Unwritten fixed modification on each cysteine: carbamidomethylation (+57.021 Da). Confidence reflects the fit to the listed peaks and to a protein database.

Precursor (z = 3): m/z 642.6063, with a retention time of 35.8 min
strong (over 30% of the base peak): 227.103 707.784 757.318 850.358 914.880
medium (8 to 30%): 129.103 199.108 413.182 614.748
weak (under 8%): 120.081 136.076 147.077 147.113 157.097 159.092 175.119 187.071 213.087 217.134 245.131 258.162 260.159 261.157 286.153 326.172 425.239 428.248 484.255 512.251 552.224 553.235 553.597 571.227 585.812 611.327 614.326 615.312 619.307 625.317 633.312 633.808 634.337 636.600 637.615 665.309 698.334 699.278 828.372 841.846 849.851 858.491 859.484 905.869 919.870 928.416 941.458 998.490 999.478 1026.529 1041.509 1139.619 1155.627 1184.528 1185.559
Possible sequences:
#1 PEWVWSCRCCLGCR (0.99)
Modified residues: only the fixed ones; Chemical formula: C80H120N26O22S4; Share of listed intensity explained: 77%; Bonds covered: 7 of 13; Residues whose order the peaks leave open: C7-C13
Fragment ions: 159.092 is immonium W; 175.119 is y1; 199.108 is a2; 227.103 is b2; 258.162 is int WV-CO; 286.153 is int WV; 413.182 is b3; 484.255 is a4; 512.251 is b4; 571.227 is y8 2+; 614.748 is y9 2+; 636.600 is parent-H2O 3+; 698.334 is b5; 699.278 is y10-NH3 2+; 707.784 is y10 2+; 757.318 is y11 2+; 841.846 is y12-NH3 2+; 850.358 is y12 2+; 905.869 is y13-H2O 2+; 914.880 is y13 2+

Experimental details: The method of fragmentation was HCD. Origin: chemical peptide synthesis.